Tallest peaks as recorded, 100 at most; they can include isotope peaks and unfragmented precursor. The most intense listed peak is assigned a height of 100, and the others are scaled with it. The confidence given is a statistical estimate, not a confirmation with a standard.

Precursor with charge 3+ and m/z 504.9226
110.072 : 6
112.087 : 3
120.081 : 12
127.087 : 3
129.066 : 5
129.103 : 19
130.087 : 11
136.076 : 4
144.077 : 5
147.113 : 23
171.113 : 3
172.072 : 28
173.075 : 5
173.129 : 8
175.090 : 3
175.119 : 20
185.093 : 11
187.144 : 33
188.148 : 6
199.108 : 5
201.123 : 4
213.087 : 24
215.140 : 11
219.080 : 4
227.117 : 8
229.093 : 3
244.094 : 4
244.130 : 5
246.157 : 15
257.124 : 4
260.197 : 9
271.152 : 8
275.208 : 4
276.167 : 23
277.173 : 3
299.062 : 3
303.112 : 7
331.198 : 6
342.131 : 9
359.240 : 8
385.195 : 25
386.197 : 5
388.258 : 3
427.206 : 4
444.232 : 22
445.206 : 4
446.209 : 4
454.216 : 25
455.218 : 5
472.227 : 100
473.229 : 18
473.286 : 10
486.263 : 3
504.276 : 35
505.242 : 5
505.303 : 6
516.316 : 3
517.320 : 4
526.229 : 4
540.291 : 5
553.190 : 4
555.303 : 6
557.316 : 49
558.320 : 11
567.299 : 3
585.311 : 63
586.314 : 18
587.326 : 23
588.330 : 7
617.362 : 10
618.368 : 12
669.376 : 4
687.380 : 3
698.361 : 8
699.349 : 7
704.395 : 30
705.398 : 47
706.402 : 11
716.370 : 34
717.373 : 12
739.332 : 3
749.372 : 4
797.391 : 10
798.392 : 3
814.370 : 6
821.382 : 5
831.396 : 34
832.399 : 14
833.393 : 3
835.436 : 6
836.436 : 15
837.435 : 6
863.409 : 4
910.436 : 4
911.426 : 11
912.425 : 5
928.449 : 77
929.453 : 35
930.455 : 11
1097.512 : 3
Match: RNNSLPDENNIAR (confidence 0.99)
Elemental formula: C60H101N23O23 | Calculated mass: 1511.7441 Da | Matched intensity: 60% | Protein: Ecotropic viral integration site 5 protein homolog (EVI5, O60447) | Neutral mass: 1511.746 Da
Assigned peaks:
112.087 → immonium R-NH3
173.129 → SL-CO internal
175.119 → y1
185.093 → PD-CO internal
201.123 → SL internal
213.087 → PD internal
229.093 → NN internal
244.094 → EN internal
246.157 → y2
271.152 → b2
342.131 → PDE internal
359.240 → y3
385.195 → b3
386.197 → b3 iso1
444.232 → a4
454.216 → b4-H2O
455.218 → LPDE internal
472.227 → b4
473.229 → b4 iso1
473.286 → y4
557.316 → a5
558.320 → a5 iso1
567.299 → b5-H2O
585.311 → b5
586.314 → b5 iso1
587.326 → y5
588.330 → y5 iso1
698.361 → y6-H2O
699.349 → y6-NH3
716.370 → y6
717.373 → y6 iso1
797.391 → b7
798.392 → b7 iso1
814.370 → y7-NH3
831.396 → y7
832.399 → y7 iso1
910.436 → y8-H2O
911.426 → y8-NH3
912.425 → y8-NH3 iso1
928.449 → y8
929.453 → y8 iso1
930.455 → y8 iso2

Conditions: Species of origin: Homo sapiens. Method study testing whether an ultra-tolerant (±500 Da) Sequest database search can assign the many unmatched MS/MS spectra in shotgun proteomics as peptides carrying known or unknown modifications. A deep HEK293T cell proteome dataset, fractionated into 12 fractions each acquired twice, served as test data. Sample conditions: strain: HEK293T; material: cells; method: Q Exactive, data-dependent MS/MS. Digestion of the proteins employed trypsin. Precursor fragmentation: HCD.